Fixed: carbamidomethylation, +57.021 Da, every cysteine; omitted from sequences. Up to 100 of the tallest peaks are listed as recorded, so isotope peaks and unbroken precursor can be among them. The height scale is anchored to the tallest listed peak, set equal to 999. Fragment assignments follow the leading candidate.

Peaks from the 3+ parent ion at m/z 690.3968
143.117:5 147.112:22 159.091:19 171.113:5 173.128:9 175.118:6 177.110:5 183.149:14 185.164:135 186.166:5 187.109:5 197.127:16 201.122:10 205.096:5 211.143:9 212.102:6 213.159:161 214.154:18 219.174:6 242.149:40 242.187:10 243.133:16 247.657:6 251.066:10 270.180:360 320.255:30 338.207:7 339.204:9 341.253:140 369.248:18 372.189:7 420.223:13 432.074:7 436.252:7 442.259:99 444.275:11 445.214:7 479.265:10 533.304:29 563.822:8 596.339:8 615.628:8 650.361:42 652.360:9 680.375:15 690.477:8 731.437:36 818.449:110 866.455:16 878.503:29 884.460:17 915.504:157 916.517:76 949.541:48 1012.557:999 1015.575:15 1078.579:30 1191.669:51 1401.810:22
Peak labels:
y1+	147.11
a2+	214.15
b2+	242.15
b3-NH3+	338.21
y11++	596.34
b6-H2O+	650.36
y7+	731.44
b8+	878.50
y9+	949.54
y10+	1078.58
b11+	1191.67
y13+	1401.81
Proposed peptide: QLLQANPILEAFGNAK[Methyl]TVK, 35% / something unlisted, 65%
Precursor neutral mass: 2068.169 Da

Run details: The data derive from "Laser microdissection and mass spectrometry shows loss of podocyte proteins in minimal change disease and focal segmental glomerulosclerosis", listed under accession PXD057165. Biological source: Homo sapiens. Sample details: material: kidney glomeruli (laser-microdissected, FFPE biopsy); clinical group: membranous nephropathy. The proteins were cleaved with trypsin. Instrument | Q Exactive.